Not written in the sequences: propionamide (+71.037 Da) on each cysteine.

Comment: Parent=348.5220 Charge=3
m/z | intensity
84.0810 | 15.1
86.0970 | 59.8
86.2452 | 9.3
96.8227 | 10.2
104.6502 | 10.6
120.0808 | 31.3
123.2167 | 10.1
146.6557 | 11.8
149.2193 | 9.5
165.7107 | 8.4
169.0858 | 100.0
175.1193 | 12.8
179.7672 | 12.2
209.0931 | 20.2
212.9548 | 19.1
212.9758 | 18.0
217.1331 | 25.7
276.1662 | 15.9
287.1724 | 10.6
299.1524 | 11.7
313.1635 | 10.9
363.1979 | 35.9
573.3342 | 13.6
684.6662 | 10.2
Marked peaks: 86.10 [imm. L/I]; 120.08 [imm. F]; 175.12 [y1]; 209.09 [b2-H2O]; 276.17 [y2]; 287.17 [y5++]; 363.20 [y3]; 573.33 [y5]
Sequence: EPPFPLSTR
Chance of being right: 98%
Competing matches: n/a
Modified residues: none | Molecular formula: C48H74N12O14 | Monoisotopic mass: 1042.5447 Da | Bonds covered: 4 of 8 | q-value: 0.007 | Residues the ladder does not order: E1-F4, P5-L6

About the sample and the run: Sample species: Bos taurus. Sample details: strain: German Holstein; material: kidney cortex and medulla; medium: total mixed ration, 15% crude protein. The protease here was trypsin. Measured on Q Exactive HF.